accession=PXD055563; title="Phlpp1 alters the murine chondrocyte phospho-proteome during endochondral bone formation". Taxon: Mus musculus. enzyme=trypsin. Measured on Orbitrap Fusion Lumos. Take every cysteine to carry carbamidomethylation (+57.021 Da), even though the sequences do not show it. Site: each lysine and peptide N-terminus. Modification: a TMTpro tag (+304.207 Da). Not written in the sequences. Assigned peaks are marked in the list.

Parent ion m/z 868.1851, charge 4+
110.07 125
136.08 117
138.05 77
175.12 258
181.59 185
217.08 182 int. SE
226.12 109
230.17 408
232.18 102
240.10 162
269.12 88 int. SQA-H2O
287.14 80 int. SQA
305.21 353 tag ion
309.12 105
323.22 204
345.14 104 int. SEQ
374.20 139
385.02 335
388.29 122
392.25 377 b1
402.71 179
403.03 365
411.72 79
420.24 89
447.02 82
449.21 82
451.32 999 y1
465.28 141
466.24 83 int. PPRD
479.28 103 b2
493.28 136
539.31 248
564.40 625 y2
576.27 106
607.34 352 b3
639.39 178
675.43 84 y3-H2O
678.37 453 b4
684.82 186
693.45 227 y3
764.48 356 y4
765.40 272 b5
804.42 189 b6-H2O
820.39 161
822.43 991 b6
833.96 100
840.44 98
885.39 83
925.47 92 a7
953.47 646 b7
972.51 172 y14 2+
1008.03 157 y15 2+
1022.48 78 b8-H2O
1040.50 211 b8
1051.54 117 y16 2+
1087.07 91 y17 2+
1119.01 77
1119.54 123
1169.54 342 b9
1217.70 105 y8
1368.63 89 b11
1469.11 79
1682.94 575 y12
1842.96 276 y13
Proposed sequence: SSQASGMSEQASATCPPRDPEQVAELK [near certain]
Mass error: +0.1 ppm | Explained intensity: 64% | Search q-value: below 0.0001 | From protein: General vesicular transport factor p115 (Uso1, Q9Z1Z0) | Residues: 765-791 | Organism: Mus musculus | Measured neutral mass: 3468.711 Da | Order taken from the database: P16-D19, P20-V23